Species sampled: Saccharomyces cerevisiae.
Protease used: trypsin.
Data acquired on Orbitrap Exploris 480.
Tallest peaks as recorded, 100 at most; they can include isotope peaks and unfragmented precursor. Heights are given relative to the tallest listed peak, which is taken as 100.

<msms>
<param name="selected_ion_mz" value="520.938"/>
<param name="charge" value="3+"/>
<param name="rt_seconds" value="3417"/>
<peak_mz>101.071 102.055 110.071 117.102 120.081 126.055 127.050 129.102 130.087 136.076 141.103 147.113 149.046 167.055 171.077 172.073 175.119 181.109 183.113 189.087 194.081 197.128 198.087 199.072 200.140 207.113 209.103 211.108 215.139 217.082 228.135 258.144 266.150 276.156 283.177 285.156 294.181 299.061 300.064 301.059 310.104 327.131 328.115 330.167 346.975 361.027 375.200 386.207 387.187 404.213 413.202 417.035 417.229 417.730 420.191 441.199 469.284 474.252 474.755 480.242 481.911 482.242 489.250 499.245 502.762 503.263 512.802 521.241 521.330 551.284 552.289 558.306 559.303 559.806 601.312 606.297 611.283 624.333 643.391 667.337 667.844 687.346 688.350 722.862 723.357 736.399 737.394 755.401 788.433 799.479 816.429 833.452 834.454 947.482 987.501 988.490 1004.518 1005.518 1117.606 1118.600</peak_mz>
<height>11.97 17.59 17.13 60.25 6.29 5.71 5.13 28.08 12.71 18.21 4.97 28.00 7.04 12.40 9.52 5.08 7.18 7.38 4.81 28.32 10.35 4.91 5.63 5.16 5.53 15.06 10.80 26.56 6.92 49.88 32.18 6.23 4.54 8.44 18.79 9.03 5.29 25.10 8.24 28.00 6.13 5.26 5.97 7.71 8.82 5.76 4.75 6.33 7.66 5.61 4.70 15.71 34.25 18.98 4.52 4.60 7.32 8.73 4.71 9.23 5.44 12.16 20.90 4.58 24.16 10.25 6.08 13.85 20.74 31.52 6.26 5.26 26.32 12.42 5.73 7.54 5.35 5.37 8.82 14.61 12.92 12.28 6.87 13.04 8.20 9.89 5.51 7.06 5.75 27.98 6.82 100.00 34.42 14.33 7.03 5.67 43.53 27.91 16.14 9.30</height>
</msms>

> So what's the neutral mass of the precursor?
First m/z − 1.00728, then × 3: 1559.792 Da.

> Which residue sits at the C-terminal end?
That is lysine (K).

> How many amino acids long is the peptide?
13 amino acid residues.

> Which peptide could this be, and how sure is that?
VQSELGNPK(+57.02)FQEK (0.90)

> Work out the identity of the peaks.
y1 147.113 | y2 276.156 | y3 404.213 | y4 551.284 | y5 736.399 | y6 833.452 | y6++ 417.229 | y7++ 474.252 | y8 1004.518 | y8++ 502.762 | y9 1117.606 | y9++ 559.303 | y11++ 667.337 | b2 228.135 | y1-H2O 129.102 | y1-NH3 130.087 | y2-H2O 258.144 | y3-H2O 386.207 | y3-NH3 387.187 | y6-NH3 816.429 | y8-NH3 987.501 | y12-NH3++ 722.862 | b2-NH3 211.108 | a2 200.140 | GN internal 172.073 | SE-CO internal 189.087 | SE-H2O internal 199.072 | SE internal 217.082 | PK(+57.02) internal 283.177 | LGN internal 285.156 | SEL internal 330.167 | PK(+57.02)FQ internal 558.306 | PK(+57.02)FQE internal 687.346 | Q immonium 101.071 | E immonium 102.055 | F immonium 120.081 | y6++ M+1 417.730 | y7++ M+1 474.755 | y8++ M+1 503.263 | y4 M+1 552.289 | y9++ M+1 559.806 | y11++ M+1 667.844 | PK(+57.02)FQE internal M+1 688.350 | y12-NH3++ M+1 723.357 | y6 M+1 834.454 | y8 M+1 1005.518 | y9 M+1 1118.600

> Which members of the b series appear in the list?
b2.

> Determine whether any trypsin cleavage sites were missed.
Zero.

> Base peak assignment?
The peak at m/z 833.452 is y6: the last 6 residues (PKFQEK), charge 1+.